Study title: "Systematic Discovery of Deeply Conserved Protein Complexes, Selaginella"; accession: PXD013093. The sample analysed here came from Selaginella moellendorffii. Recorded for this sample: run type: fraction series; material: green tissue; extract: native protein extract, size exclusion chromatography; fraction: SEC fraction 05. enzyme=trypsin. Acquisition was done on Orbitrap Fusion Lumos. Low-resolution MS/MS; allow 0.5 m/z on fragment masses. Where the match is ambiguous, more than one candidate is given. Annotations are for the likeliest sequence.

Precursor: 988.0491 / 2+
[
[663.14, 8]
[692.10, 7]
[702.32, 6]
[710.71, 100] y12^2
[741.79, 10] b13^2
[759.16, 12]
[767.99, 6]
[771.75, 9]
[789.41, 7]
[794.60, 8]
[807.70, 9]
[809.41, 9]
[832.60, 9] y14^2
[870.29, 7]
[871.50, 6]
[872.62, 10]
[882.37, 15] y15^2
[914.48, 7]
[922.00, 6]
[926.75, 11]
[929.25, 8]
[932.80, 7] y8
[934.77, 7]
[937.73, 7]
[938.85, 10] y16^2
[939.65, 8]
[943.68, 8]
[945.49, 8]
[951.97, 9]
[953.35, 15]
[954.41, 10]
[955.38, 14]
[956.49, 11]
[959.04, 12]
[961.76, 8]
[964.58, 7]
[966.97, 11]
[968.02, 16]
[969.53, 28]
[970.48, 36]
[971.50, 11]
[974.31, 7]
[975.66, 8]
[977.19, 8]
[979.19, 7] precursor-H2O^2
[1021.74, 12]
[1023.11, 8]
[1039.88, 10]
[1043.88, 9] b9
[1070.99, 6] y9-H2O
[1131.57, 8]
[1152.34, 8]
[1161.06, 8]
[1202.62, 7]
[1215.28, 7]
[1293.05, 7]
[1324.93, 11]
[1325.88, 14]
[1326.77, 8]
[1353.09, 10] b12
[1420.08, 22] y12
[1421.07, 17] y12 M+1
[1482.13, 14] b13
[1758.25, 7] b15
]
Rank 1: VLVEDPSFRPLVELYAK
Match confidence: secure, 99%
Alternatives: n/a
Elemental formula: C93H147N21O26
Calculated monoisotopic mass: 1974.0826 Da
Mass error: +0.5 ppm
Bonds covered: 8 of 16
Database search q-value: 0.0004